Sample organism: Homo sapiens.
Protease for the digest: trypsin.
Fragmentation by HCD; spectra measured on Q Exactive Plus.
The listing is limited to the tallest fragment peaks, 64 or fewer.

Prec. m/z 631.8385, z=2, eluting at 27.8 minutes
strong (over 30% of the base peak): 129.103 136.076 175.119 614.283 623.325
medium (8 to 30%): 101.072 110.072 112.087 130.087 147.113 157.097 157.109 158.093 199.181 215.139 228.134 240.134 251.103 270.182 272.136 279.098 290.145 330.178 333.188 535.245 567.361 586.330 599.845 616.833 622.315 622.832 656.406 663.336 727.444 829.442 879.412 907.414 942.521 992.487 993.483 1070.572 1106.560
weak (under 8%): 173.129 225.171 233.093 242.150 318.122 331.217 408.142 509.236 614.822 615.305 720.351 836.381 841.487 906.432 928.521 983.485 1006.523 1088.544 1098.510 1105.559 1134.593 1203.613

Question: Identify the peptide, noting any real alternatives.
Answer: RISSVLAGGSC[Carbamidomethyl]R
Match confidence: near certain

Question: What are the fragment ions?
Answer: 623.325 is prec-NH3++; 175.119 is y1+; 622.832 is prec-H2O++; 158.093 is y1-NH3+; 112.087 is immonium R-NH3; 993.483 is y10+; 157.109 is y1-H2O+; 1106.560 is y11+; 656.406 is b6+; 727.444 is b7+; 242.150 is LAG internal; 906.432 is y9+; 720.351 is y7+; 928.521 is b10+; 1088.544 is b11+; 841.487 is b9+; 318.122 is y2-NH3+